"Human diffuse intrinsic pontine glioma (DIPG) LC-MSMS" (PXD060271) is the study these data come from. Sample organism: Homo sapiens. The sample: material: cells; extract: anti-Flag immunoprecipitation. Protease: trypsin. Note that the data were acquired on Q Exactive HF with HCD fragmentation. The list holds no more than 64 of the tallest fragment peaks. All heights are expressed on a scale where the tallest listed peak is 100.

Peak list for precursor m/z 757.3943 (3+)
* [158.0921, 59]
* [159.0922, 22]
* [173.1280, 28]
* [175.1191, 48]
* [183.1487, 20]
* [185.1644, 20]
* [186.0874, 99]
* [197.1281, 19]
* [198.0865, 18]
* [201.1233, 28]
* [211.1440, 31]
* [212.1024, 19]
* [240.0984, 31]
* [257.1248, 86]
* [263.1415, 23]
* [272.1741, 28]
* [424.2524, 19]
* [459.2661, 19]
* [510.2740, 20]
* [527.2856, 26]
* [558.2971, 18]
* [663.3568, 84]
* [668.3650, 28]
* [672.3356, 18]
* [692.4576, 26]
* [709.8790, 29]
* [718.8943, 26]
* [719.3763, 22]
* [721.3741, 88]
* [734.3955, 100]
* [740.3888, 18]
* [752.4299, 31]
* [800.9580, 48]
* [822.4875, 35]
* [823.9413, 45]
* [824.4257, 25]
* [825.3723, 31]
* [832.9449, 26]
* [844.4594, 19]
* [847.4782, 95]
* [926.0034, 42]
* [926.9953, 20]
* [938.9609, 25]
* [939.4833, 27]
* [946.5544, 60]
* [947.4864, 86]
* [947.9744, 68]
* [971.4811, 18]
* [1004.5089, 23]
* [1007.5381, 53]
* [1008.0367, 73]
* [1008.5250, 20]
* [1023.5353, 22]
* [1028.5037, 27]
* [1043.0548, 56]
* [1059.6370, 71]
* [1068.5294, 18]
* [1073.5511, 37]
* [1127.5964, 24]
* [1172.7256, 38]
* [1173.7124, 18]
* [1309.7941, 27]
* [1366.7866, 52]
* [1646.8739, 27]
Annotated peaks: a2 at 158.0921; y1 at 175.1191; b2 at 186.0874; b3-NH3 at 240.0984; b3 at 257.1248; y4 at 459.2661; y6 at 663.3568; y7 at 734.3955; y14++ at 752.4299; y15++ at 800.9580; b16-NH3++ at 824.4257; y8 at 847.4782; y17++ at 926.0034; y9 at 946.5544; y18++ at 1007.5381; y18++ isotope at 1008.0367; y19++ at 1043.0548; y10 at 1059.6370; y11 at 1172.7256; y13 at 1366.7866
Interpretation: NAAYYSPHGHILVLAGFGNLR
Match confidence: highly likely
Alternative assignments: n/a
Mods: none
Calculated mass: 2269.1756 Da
Precursor mass error: -6.4 ppm
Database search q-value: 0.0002
Source protein: Eukaryotic translation initiation factor 2A (EIF2A, Q9BY44)
Location: 318-338
Taxon: Homo sapiens
Measured neutral mass: 2269.161 Da